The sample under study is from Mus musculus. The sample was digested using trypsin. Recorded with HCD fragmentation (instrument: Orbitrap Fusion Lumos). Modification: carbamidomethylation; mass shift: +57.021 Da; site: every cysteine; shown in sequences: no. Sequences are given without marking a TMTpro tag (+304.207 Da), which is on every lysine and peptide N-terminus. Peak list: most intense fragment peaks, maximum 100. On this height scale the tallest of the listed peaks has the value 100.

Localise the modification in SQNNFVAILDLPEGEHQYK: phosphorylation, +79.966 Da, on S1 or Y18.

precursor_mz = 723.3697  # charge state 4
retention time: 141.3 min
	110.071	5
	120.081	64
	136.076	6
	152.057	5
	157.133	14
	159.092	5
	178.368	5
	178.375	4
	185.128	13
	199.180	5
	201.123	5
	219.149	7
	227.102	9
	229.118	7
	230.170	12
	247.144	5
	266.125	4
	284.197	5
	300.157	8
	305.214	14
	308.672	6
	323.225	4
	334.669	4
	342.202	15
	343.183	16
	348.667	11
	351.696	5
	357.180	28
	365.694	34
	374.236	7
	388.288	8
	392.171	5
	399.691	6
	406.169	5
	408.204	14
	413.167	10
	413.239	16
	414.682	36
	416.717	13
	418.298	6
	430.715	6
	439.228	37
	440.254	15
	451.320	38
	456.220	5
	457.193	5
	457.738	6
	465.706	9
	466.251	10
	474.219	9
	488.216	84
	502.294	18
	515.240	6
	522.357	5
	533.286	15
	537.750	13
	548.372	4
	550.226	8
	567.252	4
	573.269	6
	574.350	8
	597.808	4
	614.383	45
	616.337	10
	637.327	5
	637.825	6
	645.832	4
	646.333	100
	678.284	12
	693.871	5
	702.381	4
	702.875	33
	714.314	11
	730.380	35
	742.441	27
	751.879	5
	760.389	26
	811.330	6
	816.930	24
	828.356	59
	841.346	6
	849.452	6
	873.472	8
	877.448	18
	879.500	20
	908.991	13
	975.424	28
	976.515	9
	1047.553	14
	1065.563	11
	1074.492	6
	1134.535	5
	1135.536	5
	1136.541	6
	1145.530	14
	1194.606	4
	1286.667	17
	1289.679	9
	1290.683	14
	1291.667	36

The peptide is S[+79.9663]QNNFVAILDLPEGEHQYK; the site is S1. y2 at 614.383, y8^2+ at 646.333 and b4 at 828.356 can be matched with the modification on S1, but not with it on Y18.

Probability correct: 0.99
Identified fragments:
immonium H: 110.071
immonium F: 120.081
immonium Y: 136.076
int AI-28: 157.133
int AI: 185.128
int LD-28: 201.123
int FV-28: 219.149
int PE: 227.102
int LD: 229.118
int FV: 247.144
int HQ: 266.125
int VAI: 284.197
whole tag: 305.214
int ILD: 342.202
int PEGE: 413.167
int AILD: 413.239
y4^2+: 440.254
y1: 451.320
b2-98: 502.294
y6^2+: 533.286
int PEGEH: 550.226
y7^2+: 597.808
y2: 614.383
b3-98: 616.337
y8-18^2+: 637.327
y8-17^2+: 637.825
y8^2+: 646.333
int PEGEHQ: 678.284
y9-18^2+: 693.871
y9^2+: 702.875
b3: 714.314
b4-98: 730.380
y3: 742.441
y10-17^2+: 751.879
y10^2+: 760.389
b4-17: 811.330
y11^2+: 816.930
b4: 828.356
y12^2+: 873.472
b5-98: 877.448
y4: 879.500
y13^2+: 908.991
b5: 975.424
b6-98: 976.515
b7-98: 1047.553
y6: 1065.563
b6: 1074.492
b7: 1145.530
y7: 1194.606
y8: 1291.667